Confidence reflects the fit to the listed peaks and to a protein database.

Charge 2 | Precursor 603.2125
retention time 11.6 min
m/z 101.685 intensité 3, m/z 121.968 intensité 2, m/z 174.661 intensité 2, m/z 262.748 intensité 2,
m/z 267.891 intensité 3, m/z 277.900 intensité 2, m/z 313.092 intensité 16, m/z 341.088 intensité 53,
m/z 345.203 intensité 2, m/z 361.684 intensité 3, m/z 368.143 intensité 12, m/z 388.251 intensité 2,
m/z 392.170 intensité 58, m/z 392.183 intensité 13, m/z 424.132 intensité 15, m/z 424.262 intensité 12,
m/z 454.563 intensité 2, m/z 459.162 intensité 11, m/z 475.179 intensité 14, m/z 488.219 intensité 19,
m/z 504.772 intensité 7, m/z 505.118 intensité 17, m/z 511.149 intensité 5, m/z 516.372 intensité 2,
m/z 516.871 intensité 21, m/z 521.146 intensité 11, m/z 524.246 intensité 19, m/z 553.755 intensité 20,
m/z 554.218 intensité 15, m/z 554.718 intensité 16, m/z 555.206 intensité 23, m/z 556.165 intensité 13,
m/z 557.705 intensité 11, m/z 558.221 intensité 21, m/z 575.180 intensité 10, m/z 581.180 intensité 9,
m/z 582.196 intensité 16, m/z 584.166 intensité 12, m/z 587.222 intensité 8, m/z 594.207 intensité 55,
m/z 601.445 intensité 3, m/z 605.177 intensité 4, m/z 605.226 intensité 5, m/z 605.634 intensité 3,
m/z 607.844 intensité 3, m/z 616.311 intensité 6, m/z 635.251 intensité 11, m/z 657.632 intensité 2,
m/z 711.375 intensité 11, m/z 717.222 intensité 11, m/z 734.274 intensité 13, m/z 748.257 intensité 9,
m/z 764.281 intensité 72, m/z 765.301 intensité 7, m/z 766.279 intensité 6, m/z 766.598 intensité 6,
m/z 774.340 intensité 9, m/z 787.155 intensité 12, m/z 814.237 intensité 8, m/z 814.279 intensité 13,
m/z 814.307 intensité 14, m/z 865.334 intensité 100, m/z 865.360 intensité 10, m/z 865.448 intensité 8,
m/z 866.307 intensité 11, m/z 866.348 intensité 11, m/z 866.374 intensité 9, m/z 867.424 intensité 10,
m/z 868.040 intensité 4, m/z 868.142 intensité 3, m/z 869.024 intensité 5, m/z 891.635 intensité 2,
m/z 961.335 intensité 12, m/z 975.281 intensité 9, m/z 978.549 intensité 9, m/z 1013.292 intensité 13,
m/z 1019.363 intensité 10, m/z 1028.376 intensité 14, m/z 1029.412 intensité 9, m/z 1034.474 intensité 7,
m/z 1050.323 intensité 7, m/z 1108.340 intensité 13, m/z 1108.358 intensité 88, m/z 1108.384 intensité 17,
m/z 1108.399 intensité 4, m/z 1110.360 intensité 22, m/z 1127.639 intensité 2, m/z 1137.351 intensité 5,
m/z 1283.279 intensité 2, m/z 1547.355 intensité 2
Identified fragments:
mz,ion
392.170,y3
764.281,y6
865.334,y7
1108.358,y8
341.088,b2
814.237,b6
587.222,y5-NH3
424.132,b3-H2O
1013.292,b8-H2O
313.092,a2
554.218,parent-H3PO4²⁺
594.207,parent-H2O²⁺
505.118,Y[+79.9663]TC[+57.0215] internal
554.718,parent-H3PO4²⁺+i
Ranked matches:
  PY[+79.9663]TC[+57.0215]PDC[+57.0215]GR: 95%
Modifications: phosphorylation on Y2, carbamidomethylation on C4 and carbamidomethylation on C7; Elemental formula: C45H69N14O19PS2; Precursor mass error: +5.1 ppm; Matched intensity: 44%; Cleavages seen: 4 of 8; From protein: Zinc finger protein 787 (ZNF787, Q6DD87); Protein positions: 149-157; Protein's organism: Homo sapiens; Neutral mass: 1204.410 Da; Stretches of unproven order: C4-D6, C7-R9

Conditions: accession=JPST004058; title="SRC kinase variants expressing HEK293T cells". Sample from Homo sapiens. The sample: strain: HEK293T; material: cell lysate; extract: TiO2 phosphopeptide enrichment. Digestion enzyme: trypsin.